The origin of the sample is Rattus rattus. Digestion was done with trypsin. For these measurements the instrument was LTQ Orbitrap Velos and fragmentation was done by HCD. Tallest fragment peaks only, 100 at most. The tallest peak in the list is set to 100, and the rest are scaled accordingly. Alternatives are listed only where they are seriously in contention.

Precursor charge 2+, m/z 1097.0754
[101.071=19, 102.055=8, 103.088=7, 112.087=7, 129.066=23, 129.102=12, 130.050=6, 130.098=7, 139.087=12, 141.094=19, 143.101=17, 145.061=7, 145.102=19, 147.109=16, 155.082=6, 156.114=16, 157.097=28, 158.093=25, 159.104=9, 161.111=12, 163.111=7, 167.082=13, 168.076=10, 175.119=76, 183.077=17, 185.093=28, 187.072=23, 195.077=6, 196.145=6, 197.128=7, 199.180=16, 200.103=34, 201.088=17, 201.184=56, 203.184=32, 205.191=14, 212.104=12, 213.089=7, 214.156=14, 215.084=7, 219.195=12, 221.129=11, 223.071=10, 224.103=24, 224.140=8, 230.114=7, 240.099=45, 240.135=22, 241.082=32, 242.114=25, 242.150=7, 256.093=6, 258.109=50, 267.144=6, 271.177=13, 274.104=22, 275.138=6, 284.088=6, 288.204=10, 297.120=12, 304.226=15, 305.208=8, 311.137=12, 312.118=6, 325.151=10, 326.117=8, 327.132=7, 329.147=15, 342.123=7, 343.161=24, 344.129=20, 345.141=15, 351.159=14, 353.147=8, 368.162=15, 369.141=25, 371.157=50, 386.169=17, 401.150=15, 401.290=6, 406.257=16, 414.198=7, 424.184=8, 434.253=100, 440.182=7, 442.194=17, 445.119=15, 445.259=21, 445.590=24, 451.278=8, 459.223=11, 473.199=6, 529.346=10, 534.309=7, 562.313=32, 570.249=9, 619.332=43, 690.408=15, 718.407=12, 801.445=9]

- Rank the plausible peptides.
  [+304.2054]-EQGVTFPSGEAQEQLIR, confident

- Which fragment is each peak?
  175.12 (y1), 288.20 (y2), 401.29 (y3), 529.35 (y4), 434.25 (b1), 562.31 (b2), 619.33 (b3), 718.41 (b4), 158.09 (y1-NH3), 271.18 (y2-NH3), 801.45 (b5-H2O), 406.26 (a1), 534.31 (a2), 690.41 (a4), 224.10 (internal-PSG-H2O), 240.10 (internal-GEA-H2O), 242.11 (internal-PSG), 256.09 (internal-SGE-H2O), 258.11 (internal-GEA), 274.10 (internal-SGE), 311.14 (internal-EAQ-H2O), 329.15 (internal-EAQ), 345.14 (internal-SGEA), 368.16 (internal-QEQ-H2O), 371.16 (internal-PSGE), 386.17 (internal-QEQ), 442.19 (internal-PSGEA), 570.25 (internal-PSGEAQ), 101.07 (Imm-Q), 102.06 (Imm-E), 112.09 (Imm-R-NH3), 305.21 (cleaved tag)

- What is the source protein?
  Fatty acid synthase (Fasn, P12785, Rattus norvegicus), residues 258 to 274.

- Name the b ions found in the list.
  b1, b2, b3 and b4.

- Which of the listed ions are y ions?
  y1, y2, y3 and y4.